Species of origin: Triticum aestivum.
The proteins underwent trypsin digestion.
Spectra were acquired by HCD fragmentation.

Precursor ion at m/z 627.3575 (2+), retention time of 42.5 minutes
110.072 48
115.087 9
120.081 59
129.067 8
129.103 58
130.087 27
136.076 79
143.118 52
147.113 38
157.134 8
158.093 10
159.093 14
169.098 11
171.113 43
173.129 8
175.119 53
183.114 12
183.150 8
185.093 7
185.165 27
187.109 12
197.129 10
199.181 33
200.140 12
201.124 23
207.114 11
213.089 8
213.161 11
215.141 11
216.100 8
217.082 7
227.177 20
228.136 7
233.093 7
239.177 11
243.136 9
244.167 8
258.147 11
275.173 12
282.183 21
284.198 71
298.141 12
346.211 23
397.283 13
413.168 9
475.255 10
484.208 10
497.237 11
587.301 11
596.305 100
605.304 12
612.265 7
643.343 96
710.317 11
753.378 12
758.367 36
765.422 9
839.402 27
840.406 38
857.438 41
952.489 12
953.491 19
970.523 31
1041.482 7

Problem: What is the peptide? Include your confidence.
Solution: {"GIILVDPAEAQK": "almost certain, 99%"}

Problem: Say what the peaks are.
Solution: 129.103 y1-H2O; 130.087 y1-NH3; 143.118 a2; 147.113 y1; 171.113 b2; 258.147 y2-NH3; 275.173 y2; 284.198 b3; 298.141 internal PAE; 346.211 y3; 397.283 b4; 413.168 internal DPAE; 475.255 y4; 497.237 internal PAEAQ; 643.343 y6; 758.367 y7; 840.406 y8-NH3; 857.438 y8; 953.491 y9-NH3; 970.523 y9

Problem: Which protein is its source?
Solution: Large ribosomal subunit protein uL5c (CFC21_059389, A0A9R1GQM5), residues 60 to 71; it is shared, with other genes numbering 2.

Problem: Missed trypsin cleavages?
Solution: There are none.

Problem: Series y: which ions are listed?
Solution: y1, y2, y3, y4, y6, y7, y8 and y9.

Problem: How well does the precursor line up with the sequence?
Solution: The m/z should be 627.3586 in theory, so the error is -1.8 ppm.